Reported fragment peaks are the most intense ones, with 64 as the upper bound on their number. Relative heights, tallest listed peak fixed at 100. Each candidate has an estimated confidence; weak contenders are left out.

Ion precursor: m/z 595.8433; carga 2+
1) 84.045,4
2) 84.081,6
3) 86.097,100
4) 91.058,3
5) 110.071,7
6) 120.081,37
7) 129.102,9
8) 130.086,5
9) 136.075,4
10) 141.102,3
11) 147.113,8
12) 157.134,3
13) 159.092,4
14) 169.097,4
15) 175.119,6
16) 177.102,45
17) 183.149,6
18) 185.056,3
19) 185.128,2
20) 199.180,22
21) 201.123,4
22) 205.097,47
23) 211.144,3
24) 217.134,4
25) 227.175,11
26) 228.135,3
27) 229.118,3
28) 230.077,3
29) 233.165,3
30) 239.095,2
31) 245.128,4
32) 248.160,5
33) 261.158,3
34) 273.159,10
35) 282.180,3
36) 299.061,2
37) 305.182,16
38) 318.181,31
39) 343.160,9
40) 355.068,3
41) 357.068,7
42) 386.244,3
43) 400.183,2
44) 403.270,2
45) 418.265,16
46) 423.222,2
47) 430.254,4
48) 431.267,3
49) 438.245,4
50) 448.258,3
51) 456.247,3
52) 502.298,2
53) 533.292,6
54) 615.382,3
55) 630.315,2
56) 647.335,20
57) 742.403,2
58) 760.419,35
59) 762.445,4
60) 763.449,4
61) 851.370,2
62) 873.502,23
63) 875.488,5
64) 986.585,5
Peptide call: GFLLLNDLGTK - 0.99
Modified residues: none | Chemical formula: C55H91N13O16 | Calculated mass: 1189.6707 Da | Precursor neutral mass: 1189.672 Da | Order not shown by the fragments: G1-F2
Fragment ions: 84.081: imm. K-17; 86.097: imm. L/I; 120.081: imm. F; 129.102: y1-18; 130.086: y1-17; 147.113: y1; 177.102: a2; 199.180: int. LL-28; 201.123: int. DL-28; 205.097: b2; 227.175: int. LL; 228.135: int. LN; 229.118: int. DL; 230.077: int. ND; 233.165: int. FL-28; 248.160: y2; 261.158: int. FL; 305.182: y3; 318.181: b3; 343.160: int. LND; 400.183: int. NDLG; 403.270: a4; 418.265: y4; 431.267: b4; 456.247: int. LLND; 533.292: y5; 630.315: y6-17; 647.335: y6; 742.403: y7-18; 760.419: y7; 873.502: y8; 986.585: y9

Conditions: The proteins had been digested by trypsin. The mass spectrometer was Q Exactive.